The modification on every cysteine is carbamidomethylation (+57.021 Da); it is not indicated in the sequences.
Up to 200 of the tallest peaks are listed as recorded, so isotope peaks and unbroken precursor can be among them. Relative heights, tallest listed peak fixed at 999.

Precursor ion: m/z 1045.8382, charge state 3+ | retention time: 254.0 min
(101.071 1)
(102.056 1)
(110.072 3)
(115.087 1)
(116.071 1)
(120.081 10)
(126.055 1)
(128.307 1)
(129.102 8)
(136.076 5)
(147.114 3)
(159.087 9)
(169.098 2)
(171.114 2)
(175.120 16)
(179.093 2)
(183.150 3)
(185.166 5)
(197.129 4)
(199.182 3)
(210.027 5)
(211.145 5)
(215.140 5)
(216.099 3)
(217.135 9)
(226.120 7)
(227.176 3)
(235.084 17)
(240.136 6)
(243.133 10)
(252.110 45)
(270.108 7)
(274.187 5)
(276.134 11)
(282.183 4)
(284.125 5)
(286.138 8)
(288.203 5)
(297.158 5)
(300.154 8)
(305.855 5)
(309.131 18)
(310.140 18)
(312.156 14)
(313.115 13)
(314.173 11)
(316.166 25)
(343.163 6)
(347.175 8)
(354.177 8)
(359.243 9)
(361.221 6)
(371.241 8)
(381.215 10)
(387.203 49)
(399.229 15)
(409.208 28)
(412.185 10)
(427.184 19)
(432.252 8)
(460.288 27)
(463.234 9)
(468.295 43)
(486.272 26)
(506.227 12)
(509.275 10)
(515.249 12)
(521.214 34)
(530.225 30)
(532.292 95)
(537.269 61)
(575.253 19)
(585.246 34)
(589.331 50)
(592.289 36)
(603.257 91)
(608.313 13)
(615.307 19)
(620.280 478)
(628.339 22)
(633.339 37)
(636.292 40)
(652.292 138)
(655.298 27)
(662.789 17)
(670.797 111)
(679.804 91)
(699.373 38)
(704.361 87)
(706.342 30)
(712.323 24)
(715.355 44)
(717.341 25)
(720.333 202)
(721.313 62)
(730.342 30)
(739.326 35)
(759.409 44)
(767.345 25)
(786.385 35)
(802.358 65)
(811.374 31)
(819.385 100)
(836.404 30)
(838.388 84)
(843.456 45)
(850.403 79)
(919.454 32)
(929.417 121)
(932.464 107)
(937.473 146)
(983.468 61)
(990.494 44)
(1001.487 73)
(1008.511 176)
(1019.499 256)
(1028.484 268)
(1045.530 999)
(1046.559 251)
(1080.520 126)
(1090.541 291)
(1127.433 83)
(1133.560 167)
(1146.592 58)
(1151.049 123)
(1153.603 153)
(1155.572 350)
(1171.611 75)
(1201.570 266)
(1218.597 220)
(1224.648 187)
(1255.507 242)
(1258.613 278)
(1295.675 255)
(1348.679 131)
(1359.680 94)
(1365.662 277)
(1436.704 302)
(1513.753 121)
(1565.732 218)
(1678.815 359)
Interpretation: NHGPDVPPDVQDSVLEAFQASLDDEKNKA, probability 99%
Calculated mass: 3134.4793 Da
Intensity explained: 50%
Bond coverage: 22 of 28
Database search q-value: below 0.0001
Protein: Uncharacterized protein (BN1205_049160, A0A0F7UV55)
Protein's organism: Toxoplasma gondii
Observed mass: 3134.493 Da
Peak labels:
y_4 460.288
y_5 589.331
y_6 704.361
y_7 819.385
y_8 932.464
y_9 1019.499
y_10 1090.541
y_11 1218.597
y_12 1365.662
y_13 1436.704
y_14 1565.732
y_15 1678.815
y_18^2+ 990.494
y_23^2+ 1258.613
b_2 252.110
b_3 309.131
b_5 521.214
b_6 620.280
b_7 717.341
b_9 929.417
b_10 1028.484
b_12^2+ 636.292
b_13^2+ 679.804
b_16^2+ 850.403
y_7-NH3 802.358
y_9-H2O 1001.487
y_10-NH3^2+ 537.269
y_11-NH3 1201.570
b_2-NH3 235.084
b_6-NH3 603.257
b_10-NH3^2+ 506.227
b_13-H2O^2+ 670.797
b_14-H2O^2+ 720.333
a_6 592.289
int. VP 197.129
int. LE-CO 215.140
int. LE 243.133
int. GPD 270.108
int. FQ 276.134
int. PPD 310.140
int. PDV 312.156
int. LEA 314.173
int. DVQ 343.163
int. AFQ 347.175
int. KNK 371.241
int. PDVP 409.208
int. PPDVQD 652.292
imm. Q 101.071
imm. E 102.056
imm. H 110.072
imm. F 120.081

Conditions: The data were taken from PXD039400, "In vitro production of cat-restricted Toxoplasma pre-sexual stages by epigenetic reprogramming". Organisms in this study: Homo sapiens and Toxoplasma gondii RH. Experimental condition: strain: RH AP2XII-1 mAID / AP2XI-2 mAID; material: infected human foreskin fibroblast cells; genotype: AP2XII-1 and AP2XI-2 conditional double knockdown (auxin-inducible degron); treatment: indole-3-acetic acid (AP2 depletion); time: 48 h; medium: DMEM with 10% fetal bovine serum. The digest was prepared with trypsin. Acquisition was done on Q Exactive HF.